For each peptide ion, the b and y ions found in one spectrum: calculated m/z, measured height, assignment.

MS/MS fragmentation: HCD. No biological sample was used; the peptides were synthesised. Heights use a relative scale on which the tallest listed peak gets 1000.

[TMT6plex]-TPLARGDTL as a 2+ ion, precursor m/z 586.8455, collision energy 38
132.102 [56] = y1
233.150 [111] = y2
331.218 [569] = b1
384.750 [181] = b5^2
470.774 [1000] = b7^2
521.298 [125] = b8^2
541.355 [250] = b3
561.299 [14] = y5
612.392 [181] = b4
632.336 [28] = y6
745.420 [42] = y7
842.473 [736] = y8

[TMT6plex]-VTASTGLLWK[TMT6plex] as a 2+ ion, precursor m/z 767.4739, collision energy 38
329.239 [840] = b1
376.276 [1000] = y1
430.286 [440] = b2
501.323 [330] = b3
562.355 [810] = y2
588.355 [280] = b4
603.358 [30] = y9^2
675.439 [440] = y3
689.403 [190] = b5
746.425 [490] = b6
788.523 [110] = y4
845.545 [230] = y5
859.509 [560] = b7
946.592 [160] = y6
972.593 [440] = b8
1033.624 [230] = y7
1104.661 [120] = y8
1158.672 [80] = b9
1205.709 [280] = y9

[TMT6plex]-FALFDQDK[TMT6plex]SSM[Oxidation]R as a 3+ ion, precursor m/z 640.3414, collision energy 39
175.119 [822] = y1
377.239 [800] = b1
409.186 [22] = y3
427.242 [311] = y5^2
448.276 [956] = b2
496.218 [22] = y4
548.785 [333] = y7^2
561.360 [1000] = b3
708.428 [267] = b4
712.403 [244] = b8^2
755.919 [133] = b9^2
771.893 [44] = y11^2
799.435 [178] = b10^2
823.455 [1000] = b5
872.953 [44] = b11^2
951.514 [67] = b6
1066.541 [289] = b7
1542.778 [44] = y11

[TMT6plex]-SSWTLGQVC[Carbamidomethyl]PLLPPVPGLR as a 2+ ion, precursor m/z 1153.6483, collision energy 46
175.119 [450] = y1
288.203 [40] = y2
317.202 [670] = b1
345.224 [50] = y3
404.234 [1000] = b2
442.277 [480] = y4
541.346 [20] = y5
590.314 [490] = b3
638.398 [80] = y6
691.361 [510] = b4
735.451 [430] = y7
804.445 [190] = b5
848.535 [50] = y8
861.467 [210] = b6
989.525 [190] = b7
1058.672 [60] = y10
1088.594 [30] = b8

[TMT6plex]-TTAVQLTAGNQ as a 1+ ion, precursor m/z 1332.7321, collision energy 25
331.218 [70] = b1
389.178 [20] = y4
432.266 [90] = b2
490.226 [50] = y5
503.303 [260] = b3
602.371 [550] = b4
603.310 [40] = y6
730.430 [820] = b5
731.368 [90] = y7
830.437 [30] = y8
843.514 [1000] = b6
944.561 [830] = b7
1002.521 [20] = y10
1015.599 [700] = b8
1072.620 [330] = b9
1186.663 [510] = b10

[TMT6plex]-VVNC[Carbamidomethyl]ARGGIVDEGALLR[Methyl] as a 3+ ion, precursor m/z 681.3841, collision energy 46
189.135 [1000] = y1
272.184 [60] = y5^2
302.219 [100] = y2
329.239 [1000] = b1
415.303 [40] = y3
428.307 [580] = b2
486.340 [30] = y4
493.774 [20] = b7^2
542.350 [540] = b3
543.361 [220] = y5
578.827 [110] = b9^2
628.361 [50] = b10^2
672.404 [370] = y6
685.874 [280] = b11^2
702.381 [250] = b4
750.396 [100] = b12^2
750.901 [20] = y14^2
773.418 [300] = b5
778.906 [110] = b13^2
787.431 [40] = y7
814.425 [40] = b14^2
886.499 [70] = y8
927.509 [20] = b16^2
986.540 [40] = b7
999.583 [30] = y9
1056.605 [40] = y10
1113.626 [120] = y11
1156.646 [30] = b9
1556.805 [10] = b13

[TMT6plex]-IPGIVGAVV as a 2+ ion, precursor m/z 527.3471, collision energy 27
118.086 [21] = y1
217.155 [319] = y2
343.254 [85] = b1
497.328 [43] = b3
610.413 [362] = b4
709.481 [149] = b5
766.502 [362] = b6
837.540 [1000] = b7
936.608 [43] = b8

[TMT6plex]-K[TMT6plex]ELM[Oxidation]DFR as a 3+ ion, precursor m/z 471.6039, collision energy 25
175.119 [20] = y1
322.187 [750] = y2
358.739 [20] = b2^2
415.281 [10] = b3^2
546.312 [1000] = b5^2
619.846 [30] = b6^2

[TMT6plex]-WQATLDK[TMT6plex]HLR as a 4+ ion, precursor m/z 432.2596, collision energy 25
175.119 [70] = y1
213.135 [40] = y3^2
261.511 [50] = y4^3
288.203 [30] = y2
299.854 [30] = y5^3
337.548 [80] = y6^3
371.231 [110] = y7^3
391.764 [220] = y4^2
394.910 [40] = y8^3
416.250 [100] = b1
449.277 [560] = y5^2
505.819 [850] = y6^2
517.973 [10] = b9^3
544.308 [400] = b2
556.343 [1000] = y7^2
591.861 [450] = y8^2
615.345 [240] = b3
651.385 [20] = b7^2
716.393 [80] = b4

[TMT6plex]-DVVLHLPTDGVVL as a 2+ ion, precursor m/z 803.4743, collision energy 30
231.170 [30] = y2
345.197 [40] = b1
444.266 [40] = b2
453.784 [200] = b6^2
502.311 [30] = b7^2
543.334 [70] = b3
552.834 [70] = b8^2
610.348 [490] = b9^2
638.859 [540] = b10^2
656.418 [200] = b4
688.393 [1000] = b11^2
700.388 [250] = y7
737.927 [740] = b12^2
793.477 [400] = b5
813.472 [50] = y8
906.561 [530] = b6
1375.778 [20] = b11

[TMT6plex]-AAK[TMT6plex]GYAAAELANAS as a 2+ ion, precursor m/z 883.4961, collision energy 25
291.130 [30] = y3
301.207 [20] = b1
362.167 [20] = y4
372.244 [10] = b2
475.251 [20] = y5
546.334 [50] = b7^2
581.853 [60] = b8^2
604.294 [10] = y6
646.374 [330] = b9^2
675.331 [10] = y7
702.916 [490] = b10^2
729.502 [20] = b3
738.435 [770] = b11^2
795.456 [790] = b12^2
830.975 [1000] = b13^2
949.587 [20] = b5
1020.624 [30] = b6
1091.661 [30] = b7
1162.698 [20] = b8
1291.741 [30] = b9
1404.825 [20] = b10
1475.862 [20] = b11